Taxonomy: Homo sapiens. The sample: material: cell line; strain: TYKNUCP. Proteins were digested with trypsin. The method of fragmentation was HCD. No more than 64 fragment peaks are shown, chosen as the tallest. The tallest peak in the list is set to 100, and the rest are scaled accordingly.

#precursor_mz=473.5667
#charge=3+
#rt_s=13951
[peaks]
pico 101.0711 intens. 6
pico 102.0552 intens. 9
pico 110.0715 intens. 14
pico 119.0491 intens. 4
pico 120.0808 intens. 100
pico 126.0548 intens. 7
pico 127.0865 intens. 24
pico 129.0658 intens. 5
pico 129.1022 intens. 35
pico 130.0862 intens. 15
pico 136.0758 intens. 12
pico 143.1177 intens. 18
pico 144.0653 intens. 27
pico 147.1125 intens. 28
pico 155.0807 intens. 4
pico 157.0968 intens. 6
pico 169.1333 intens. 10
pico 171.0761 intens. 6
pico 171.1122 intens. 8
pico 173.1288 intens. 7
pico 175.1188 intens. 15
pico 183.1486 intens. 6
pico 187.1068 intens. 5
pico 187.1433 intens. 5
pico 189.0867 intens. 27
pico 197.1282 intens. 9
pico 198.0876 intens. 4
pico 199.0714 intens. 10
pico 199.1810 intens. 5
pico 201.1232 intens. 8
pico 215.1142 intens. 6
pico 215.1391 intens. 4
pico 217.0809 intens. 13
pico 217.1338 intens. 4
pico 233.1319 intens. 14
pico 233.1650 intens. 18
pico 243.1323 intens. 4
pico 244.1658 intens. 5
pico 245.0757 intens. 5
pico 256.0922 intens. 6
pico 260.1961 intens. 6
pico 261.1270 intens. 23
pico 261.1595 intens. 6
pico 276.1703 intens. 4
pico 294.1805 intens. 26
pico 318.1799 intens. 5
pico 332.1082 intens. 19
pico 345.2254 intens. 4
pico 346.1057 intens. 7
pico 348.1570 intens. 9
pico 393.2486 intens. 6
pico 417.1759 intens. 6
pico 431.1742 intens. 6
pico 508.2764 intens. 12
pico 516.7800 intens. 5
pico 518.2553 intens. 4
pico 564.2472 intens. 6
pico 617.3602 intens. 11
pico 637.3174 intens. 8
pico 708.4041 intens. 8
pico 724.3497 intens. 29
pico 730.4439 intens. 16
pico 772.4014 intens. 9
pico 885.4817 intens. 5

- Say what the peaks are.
    102.0552 immonium E
  120.0808 immonium F
  129.1022 y1-H2O
  130.0862 y1-NH3
  147.1125 y1
  197.1282 y3++
  233.1319 a2
  261.1270 b2
  276.1703 y2-H2O
  294.1805 y2
  332.1082 internal SED
  348.1570 b3
  393.2486 y3
  417.1759 b4-H2O
  431.1742 internal SEDV
  508.2764 y4
  564.2472 b5-H2O
  637.3174 y5
  724.3497 y6

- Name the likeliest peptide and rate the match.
  M[Oxidation]LSSFLSEDVFK
Estimated probability: 99%

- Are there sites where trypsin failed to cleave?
  Missed sites: 0.

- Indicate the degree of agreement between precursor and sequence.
  Computed m/z 473.5672, giving -1.2 ppm error.

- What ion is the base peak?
  m/z 120.0808 is assigned as immonium F, that is, the immonium ion of phenylalanine.

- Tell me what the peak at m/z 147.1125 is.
  The signal at m/z 147.1125 corresponds to y1, namely the last residue (K), charge 1+.